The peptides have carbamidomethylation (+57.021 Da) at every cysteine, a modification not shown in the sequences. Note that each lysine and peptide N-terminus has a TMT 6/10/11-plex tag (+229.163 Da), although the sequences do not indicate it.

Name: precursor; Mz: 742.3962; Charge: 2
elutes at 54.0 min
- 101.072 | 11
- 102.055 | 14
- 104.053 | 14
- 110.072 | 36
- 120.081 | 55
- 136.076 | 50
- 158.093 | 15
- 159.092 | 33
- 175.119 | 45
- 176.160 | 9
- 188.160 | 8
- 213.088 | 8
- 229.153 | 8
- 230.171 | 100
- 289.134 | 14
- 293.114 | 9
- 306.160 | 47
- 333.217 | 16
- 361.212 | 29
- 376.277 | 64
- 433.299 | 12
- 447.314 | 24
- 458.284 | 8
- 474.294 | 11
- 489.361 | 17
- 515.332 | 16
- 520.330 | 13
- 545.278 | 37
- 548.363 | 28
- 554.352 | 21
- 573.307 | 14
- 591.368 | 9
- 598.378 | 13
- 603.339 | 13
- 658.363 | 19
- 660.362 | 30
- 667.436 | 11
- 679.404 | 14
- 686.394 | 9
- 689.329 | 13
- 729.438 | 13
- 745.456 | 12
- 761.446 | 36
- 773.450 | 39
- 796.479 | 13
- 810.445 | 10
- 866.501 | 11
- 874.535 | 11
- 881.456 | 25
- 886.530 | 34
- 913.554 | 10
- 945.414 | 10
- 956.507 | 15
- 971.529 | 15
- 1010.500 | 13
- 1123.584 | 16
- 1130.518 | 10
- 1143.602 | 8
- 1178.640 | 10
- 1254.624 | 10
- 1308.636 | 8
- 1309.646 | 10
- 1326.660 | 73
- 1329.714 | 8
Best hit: MIEGILYEMR
Estimated probability: 0.99
Modifications: only the fixed ones; Elemental formula: C63[13C]4H111N14[15N]O18S2; Calculated monoisotopic mass: 1482.7777 Da; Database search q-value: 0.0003; Taxon: Homo sapiens; Neutral mass: 1482.778 Da; Order not shown by the fragments: Y7-E8
Peaks accounted for: cleaved tag at 230.17; Y immonium at 136.08; y2+ at 306.16; y1+ at 175.12; b5+ at 773.45; b6+ at 886.53; b4+ at 660.36; b1+ at 361.21; y7+ at 881.46; y9+ at 1123.58; a1+ at 333.22; y1-NH3+ at 158.09; E immonium at 102.06; M immonium at 104.05; y2-NH3+ at 289.13; b3+ at 603.34; y8+ at 1010.50; b2+ at 474.29; b8+ at 1178.64

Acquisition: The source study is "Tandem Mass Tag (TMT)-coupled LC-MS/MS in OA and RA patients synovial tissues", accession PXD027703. Sample source (organism): Homo sapiens. Digestion was done with trypsin. Measured on Q Exactive (HCD).